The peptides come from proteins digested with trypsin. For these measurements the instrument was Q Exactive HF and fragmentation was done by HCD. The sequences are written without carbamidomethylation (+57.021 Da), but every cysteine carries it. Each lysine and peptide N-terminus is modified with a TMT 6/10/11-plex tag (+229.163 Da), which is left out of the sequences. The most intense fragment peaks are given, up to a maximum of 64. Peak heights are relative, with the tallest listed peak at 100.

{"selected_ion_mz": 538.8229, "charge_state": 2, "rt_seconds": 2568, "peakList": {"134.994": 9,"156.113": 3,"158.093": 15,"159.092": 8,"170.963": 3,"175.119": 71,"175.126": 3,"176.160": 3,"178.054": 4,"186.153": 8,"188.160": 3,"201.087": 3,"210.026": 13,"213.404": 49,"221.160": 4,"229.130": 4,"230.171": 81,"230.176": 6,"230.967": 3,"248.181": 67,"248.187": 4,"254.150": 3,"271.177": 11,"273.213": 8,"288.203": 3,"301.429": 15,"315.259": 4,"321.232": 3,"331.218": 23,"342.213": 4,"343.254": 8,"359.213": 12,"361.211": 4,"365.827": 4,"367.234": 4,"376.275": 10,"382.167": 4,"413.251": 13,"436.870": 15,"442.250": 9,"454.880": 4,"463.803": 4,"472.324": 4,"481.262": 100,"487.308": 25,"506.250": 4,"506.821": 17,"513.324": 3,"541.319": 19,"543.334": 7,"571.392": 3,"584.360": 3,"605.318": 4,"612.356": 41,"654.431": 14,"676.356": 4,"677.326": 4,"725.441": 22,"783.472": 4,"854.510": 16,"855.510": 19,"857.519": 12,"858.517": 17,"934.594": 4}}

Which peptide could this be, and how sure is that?
EM(+15.99)VALLR
Confidence: 99%
Other possibilities: -

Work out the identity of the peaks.
175.119  y1 +R
288.203  y2 +L
472.324  y4 +AL
571.392  y5 +V
359.213  b1 +E
506.250  b2 +M(+15.99)
605.318  b3 +V
676.356  b4 +A
158.093  y1-NH3
271.177  y2-NH3
654.431  y6-CH4SO
442.250  b2-CH4SO
541.319  b3-CH4SO
612.356  b4-CH4SO
725.441  b5-CH4SO
331.218  a1
506.821  p-CH4SO++
230.171  intact tag

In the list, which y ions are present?
y1, y2, y4 and y5.

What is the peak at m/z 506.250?
The identity of the m/z 506.250 peak is b2: the first 2 residues (EM), charge 1+.

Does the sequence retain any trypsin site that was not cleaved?
The peptide contains none.

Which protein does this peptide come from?
Serine/threonine-protein kinase 32C (Stk32c, Q8QZV4), residues 325 to 331.